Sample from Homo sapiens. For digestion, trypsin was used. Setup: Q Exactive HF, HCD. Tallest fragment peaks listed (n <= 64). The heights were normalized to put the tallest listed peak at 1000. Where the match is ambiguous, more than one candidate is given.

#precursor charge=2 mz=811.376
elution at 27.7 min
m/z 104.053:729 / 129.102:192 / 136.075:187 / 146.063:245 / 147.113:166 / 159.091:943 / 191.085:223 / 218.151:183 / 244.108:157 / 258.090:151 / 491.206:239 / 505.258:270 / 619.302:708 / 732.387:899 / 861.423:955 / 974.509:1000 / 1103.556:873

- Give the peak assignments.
  y1 +K (147.113) | y2 +A (218.151) | y5 +GTE (505.258) | y6 +N (619.302) | y7 +L (732.387) | y8 +E (861.423) | y9 +L (974.509) | y10 +E (1103.556) | y1-H2O (129.102) | b3-H2O (258.090) | a2 (191.085) | internal GW (244.108) | imm. M (104.053) | imm. W (159.091)

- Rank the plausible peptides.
  MSGGWELELNGTEAK (0.90)

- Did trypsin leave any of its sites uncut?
  Missed sites: 0.

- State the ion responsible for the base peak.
  m/z: 974.509 | Ion: y9 | Description: the last 9 residues (LELNGTEAK), charge 1+